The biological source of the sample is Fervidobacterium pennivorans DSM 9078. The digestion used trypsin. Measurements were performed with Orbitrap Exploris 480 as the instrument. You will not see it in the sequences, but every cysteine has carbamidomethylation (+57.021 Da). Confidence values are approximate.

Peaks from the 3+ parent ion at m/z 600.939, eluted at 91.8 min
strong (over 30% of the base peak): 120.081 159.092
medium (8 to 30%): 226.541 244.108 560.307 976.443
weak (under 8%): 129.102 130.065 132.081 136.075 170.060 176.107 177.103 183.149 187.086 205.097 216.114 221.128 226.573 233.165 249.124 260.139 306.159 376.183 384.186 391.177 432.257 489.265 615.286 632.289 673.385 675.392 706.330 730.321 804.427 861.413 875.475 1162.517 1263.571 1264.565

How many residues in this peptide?
Number of residues: 14.

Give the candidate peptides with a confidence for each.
{"FGWFTWDGKEYHLD": "99%"}

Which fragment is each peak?
y3	384.19
y7	861.41
y8	976.44
y9	1162.52
y10	1263.57
y10²⁺	632.29
b2	205.10
b3	391.18
b2-H2O	187.09
a2	177.10
internal-GW-CO	216.11
internal-FT-CO	221.13
internal-GW	244.11
internal-FT	249.12
imm(F)	120.08
imm(Y)	136.08
imm(W)	159.09
y10 13C	1264.57

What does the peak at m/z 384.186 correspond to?
At m/z 384.186: y3, corresponding to the last 3 residues (HLD), charge 1+.

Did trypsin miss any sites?
Uncut after K9; total 1.